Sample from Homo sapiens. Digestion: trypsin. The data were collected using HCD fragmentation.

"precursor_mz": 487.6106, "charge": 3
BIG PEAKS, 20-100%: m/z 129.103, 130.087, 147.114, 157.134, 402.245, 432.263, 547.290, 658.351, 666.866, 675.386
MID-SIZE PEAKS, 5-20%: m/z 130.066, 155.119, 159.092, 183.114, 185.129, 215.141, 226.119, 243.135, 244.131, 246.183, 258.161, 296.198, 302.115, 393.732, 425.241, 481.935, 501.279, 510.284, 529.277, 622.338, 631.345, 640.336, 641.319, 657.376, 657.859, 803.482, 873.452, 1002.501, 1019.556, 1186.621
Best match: KALETDKKDWVK
Estimated probability: 99%
Lower-ranked matches: none in contention
Formula: C66H109N17O20
Explained intensity: 87%
From protein: Exocyst complex component 3 (EXOC3, O60645)
Position in protein: 397-408
Taxon: Homo sapiens
Observed mass: 1459.810 Da
Residues the ladder does not order: L3-E4, T5-D6
Ions assigned: 147.114 is y1 | 246.183 is y2 | 432.263 is y3 | 547.290 is y4 | 675.386 is y5 | 803.482 is y6 | 402.245 is y6^2+ | 1019.556 is y8 | 510.284 is y8^2+ | 631.345 is y10^2+ | 666.866 is y11^2+ | 657.859 is b11^2+ | 129.103 is y1-H2O | 130.087 is y1-NH3 | 529.277 is y4-H2O | 657.376 is y5-H2O | 393.732 is y6-NH3^2+ | 501.279 is y8-H2O^2+ | 622.338 is y10-H2O^2+ | 183.114 is b2-NH3 | 296.198 is b3-NH3 | 425.241 is b4-NH3 | 640.336 is b6-H2O | 641.319 is b6-NH3 | 481.935 is parent-NH3^3+ | 157.134 is internal-AL-CO | 185.129 is internal-AL | 215.141 is internal-LE-CO | 243.135 is internal-LE | 244.131 is internal-DK | 302.115 is internal-DW | 159.092 is immonium W